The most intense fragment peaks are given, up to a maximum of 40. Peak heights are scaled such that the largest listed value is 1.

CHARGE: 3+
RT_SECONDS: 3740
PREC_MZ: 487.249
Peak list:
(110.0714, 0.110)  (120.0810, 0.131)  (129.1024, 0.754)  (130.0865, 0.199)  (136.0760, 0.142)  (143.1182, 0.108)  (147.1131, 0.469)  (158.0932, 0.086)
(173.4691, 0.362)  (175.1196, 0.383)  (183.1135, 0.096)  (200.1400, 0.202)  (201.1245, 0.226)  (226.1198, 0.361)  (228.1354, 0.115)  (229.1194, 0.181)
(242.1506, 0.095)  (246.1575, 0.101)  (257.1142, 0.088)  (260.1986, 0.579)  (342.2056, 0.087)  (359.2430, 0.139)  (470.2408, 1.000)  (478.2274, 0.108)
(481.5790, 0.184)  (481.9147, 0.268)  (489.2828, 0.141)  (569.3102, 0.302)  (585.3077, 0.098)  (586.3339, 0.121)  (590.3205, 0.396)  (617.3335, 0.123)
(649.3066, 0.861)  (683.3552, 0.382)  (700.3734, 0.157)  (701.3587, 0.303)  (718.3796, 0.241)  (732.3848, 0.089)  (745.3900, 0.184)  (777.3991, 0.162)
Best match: (fo)-RGLDVNKC(cm)EIAR
Posterior probability: 0.75
Ion assignments:
158.0932	y1-NH3
175.1196	y1
246.1575	y2
359.2430	y3
470.2408	b4
478.2274	b8-NH3^2+
481.5790	p-NH3^3+
481.9147	p-NH3^3+ M+1
569.3102	b5
649.3066	y5
683.3552	b6
777.3991	y6

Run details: The sample derives from Homo sapiens. Experimental condition: material: immortalized podocytes, streptavidin pulldown; treatment: BioID bait Cdc42; genotype: wild type. For digestion, trypsin was used. The mass spectrometer used for acquisition was Orbitrap Fusion.